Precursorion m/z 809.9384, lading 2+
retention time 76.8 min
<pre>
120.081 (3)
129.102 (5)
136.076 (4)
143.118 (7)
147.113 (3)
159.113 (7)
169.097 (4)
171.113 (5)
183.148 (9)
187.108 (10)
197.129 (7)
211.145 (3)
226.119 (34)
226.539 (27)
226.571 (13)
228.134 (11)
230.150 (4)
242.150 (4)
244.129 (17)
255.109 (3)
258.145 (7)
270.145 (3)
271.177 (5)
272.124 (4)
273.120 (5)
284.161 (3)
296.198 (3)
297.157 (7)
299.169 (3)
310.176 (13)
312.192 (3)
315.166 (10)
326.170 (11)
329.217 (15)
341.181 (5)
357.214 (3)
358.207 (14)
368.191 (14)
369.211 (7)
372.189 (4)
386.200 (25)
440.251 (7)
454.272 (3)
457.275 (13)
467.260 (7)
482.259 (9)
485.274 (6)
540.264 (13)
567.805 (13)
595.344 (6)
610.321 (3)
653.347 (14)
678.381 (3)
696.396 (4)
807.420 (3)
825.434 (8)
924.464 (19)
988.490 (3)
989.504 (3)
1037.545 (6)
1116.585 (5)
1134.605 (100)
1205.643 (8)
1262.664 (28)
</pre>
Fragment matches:
m/z 129.102: y1-H2O
m/z 136.076: imm Y
m/z 143.118: int. GL-CO
m/z 147.113: y1
m/z 159.113: a2
m/z 169.097: b2-H2O
m/z 171.113: int. GL
m/z 183.148: int. PI-CO
m/z 187.108: b2
m/z 211.145: int. PI
m/z 226.119: b3-H2O
m/z 228.134: int. GLG
m/z 242.150: int. LGA
m/z 244.129: b3
m/z 258.145: int. SGL
m/z 272.124: int. DGV
m/z 299.169: int. GLGA
m/z 310.176: y2
m/z 315.166: int. SGLG
m/z 326.170: int. PID
m/z 329.217: a4
m/z 357.214: b4
m/z 457.275: a6
m/z 467.260: b6-H2O
m/z 482.259: int. PIDGV
m/z 485.274: b6
m/z 540.264: y4
m/z 567.805: y10++
m/z 595.344: int. PIDGVL
m/z 653.347: y5
m/z 924.464: y8
m/z 1037.545: y9
m/z 1116.585: y10-H2O
m/z 1134.605: y10
m/z 1205.643: y11
m/z 1262.664: y12
Candidate sequences:
#1 VSGLGAPIDGVLTEYK (0.99)
PTMs: none; Formula: C73H119N17O24; Mass error: +0.5 ppm; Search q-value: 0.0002; Source protein: NAD-binding protein (FOMPIDRAFT_160885, S8DT83); Protein positions: 110-125; Neutral mass: 1617.862 Da

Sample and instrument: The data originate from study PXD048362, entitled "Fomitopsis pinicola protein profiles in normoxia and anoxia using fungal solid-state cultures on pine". The sample analysed here came from Fomitopsis pinicola. The protease here was trypsin. Mass spectrometer: Orbitrap Exploris 480.